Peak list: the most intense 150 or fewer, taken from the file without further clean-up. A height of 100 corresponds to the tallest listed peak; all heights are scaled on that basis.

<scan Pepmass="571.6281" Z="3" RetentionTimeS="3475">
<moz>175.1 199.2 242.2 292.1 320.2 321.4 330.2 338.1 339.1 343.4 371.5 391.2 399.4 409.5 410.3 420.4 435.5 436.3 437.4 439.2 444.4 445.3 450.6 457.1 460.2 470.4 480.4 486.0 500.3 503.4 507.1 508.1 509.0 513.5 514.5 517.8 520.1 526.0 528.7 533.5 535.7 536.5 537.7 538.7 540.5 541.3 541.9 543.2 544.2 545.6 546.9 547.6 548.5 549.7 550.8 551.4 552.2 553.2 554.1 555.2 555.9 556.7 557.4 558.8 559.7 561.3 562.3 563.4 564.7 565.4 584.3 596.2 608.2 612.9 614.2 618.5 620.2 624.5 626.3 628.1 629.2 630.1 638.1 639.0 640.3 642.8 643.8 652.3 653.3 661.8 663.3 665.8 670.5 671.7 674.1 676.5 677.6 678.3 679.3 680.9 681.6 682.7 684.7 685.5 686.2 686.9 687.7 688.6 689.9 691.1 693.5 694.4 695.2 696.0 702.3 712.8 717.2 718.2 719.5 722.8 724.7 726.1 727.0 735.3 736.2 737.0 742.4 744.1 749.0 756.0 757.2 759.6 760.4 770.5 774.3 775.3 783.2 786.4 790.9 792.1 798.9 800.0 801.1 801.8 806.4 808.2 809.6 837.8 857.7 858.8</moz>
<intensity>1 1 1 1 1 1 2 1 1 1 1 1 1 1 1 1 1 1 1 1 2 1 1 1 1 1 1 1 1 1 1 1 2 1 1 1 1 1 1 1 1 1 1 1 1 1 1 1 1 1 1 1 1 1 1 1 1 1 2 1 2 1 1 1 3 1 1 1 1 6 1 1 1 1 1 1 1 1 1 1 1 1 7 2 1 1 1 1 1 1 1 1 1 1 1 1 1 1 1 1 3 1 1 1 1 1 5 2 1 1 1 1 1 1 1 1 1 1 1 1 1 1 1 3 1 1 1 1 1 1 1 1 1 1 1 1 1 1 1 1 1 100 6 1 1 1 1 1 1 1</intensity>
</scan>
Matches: unknown

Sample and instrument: In terms of species, the sample is from Mus musculus. Soleus muscle proteins, apparently split into soluble and insoluble fractions, tryptic digestion, LC-MS/MS data-dependent acquisition on LTQ Orbitrap Elite; Mascot search against UniProt, 1% FDR; label-free quantification in Progenesis. Conditions of this sample: strain: C57BL/6J; material: soleus muscle; treatment: hypergravity. The protease used was trypsin. The mass spectrometer used for acquisition was LTQ Orbitrap Elite. MS2 resolution: low (0.5 m/z tolerance).